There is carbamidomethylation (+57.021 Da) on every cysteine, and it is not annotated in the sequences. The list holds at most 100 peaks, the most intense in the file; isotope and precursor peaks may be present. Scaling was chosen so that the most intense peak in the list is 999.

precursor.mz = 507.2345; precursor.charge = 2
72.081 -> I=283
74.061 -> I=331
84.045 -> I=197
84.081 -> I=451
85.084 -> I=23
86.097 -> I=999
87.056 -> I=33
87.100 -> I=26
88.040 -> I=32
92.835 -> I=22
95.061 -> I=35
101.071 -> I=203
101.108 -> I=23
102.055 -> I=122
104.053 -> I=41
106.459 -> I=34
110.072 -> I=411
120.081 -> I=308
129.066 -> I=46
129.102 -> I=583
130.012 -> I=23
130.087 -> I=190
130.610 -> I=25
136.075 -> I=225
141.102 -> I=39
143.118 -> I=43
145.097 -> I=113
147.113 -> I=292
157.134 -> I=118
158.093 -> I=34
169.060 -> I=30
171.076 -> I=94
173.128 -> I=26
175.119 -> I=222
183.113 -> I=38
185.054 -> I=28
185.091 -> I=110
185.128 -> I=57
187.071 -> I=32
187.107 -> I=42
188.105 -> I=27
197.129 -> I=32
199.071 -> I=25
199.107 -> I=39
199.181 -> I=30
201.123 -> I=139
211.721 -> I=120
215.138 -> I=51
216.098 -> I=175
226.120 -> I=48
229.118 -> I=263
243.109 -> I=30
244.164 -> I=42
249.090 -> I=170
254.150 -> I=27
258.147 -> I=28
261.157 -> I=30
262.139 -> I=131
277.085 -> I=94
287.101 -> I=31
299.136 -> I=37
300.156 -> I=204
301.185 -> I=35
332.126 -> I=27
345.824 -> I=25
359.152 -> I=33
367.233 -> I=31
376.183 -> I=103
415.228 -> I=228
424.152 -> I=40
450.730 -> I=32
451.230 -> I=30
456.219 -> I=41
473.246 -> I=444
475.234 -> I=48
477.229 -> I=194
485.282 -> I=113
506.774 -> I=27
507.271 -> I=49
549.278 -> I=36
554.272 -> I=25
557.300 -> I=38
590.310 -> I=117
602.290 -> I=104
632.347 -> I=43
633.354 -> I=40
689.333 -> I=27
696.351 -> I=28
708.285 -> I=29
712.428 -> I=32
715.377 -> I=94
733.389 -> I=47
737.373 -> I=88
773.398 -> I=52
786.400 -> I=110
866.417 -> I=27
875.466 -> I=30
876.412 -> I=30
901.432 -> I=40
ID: M[+15.9949]EFLTNDK 0.99
Chemical formula: C43H68N10O16S; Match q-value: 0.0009; Measured neutral mass: 1012.454 Da; Residues the ladder does not order: none
Peak labels: y1 = 147.113 | y2 = 262.139 | y3 = 376.183 | y4 = 477.229 | y5 = 590.310 | y6 = 737.373 | y7 = 866.417 | b2 = 277.085 | b3 = 424.152 | y1-H2O = 129.102 | y1-NH3 = 130.087 | y3-NH3 = 359.152 | b4-CH4SO = 473.246 | a2 = 249.090 | precursor-CH4SO^2+ = 475.234 | imm(T) = 74.061 | imm(E-H2O) = 84.045 | imm(K-NH3) = 84.081 | imm(L/I) = 86.097 | imm(N) = 87.056 | imm(D) = 88.040 | imm(K) = 101.108 | imm(E) = 102.055 | imm(M) = 104.053 | imm(F) = 120.081 | imm(K-NH3) iso1 = 85.084 | imm(L/I) iso1 = 87.100

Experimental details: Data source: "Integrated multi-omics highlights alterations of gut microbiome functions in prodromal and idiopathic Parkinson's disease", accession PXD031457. Sample details: organism: human gut metagenome; material: feces. The proteins were cleaved with trypsin. Spectrometer: Q Exactive HF.